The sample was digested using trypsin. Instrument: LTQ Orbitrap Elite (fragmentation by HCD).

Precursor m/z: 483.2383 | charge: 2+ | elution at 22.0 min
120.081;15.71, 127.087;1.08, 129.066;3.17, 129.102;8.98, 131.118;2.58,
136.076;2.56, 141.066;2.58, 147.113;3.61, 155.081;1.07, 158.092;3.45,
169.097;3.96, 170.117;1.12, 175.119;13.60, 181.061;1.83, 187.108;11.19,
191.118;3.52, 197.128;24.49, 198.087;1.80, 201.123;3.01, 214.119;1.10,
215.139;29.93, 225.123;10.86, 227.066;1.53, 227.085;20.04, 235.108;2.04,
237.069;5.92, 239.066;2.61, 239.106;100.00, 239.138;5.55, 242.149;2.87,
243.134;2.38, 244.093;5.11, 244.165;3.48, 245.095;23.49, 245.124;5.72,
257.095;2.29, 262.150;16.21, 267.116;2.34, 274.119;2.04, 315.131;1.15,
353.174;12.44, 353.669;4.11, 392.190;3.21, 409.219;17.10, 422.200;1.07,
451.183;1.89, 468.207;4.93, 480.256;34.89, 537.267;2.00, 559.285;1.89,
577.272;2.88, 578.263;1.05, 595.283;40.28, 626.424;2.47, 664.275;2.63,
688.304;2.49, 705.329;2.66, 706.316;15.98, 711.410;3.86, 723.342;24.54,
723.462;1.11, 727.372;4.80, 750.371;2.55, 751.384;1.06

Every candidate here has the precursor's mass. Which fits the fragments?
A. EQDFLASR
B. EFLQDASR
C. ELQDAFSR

Choose C, ELQDAFSR. Ion matches (b and y): 2 for A, 2 for B and 7 for C.

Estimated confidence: confident, 99%
Peak identities:
m/z 175.119: y1 +R
m/z 262.150: y2 +S
m/z 409.219: y3 +F
m/z 480.256: y4 +A
m/z 595.283: y5 +D
m/z 723.342: y6 +Q
m/z 243.134: b2 +EL
m/z 158.092: y1-NH3
m/z 245.124: y2-NH3
m/z 392.190: y3-NH3
m/z 577.272: y5-H2O
m/z 705.329: y6-H2O
m/z 706.316: y6-NH3
m/z 225.123: b2-H2O
m/z 468.207: b4-H2O
m/z 215.139: a2
m/z 235.108: int(FS)
m/z 242.149: int(LQ)
m/z 244.093: int(QD)
m/z 315.131: int(QDA)
m/z 120.081: immonium F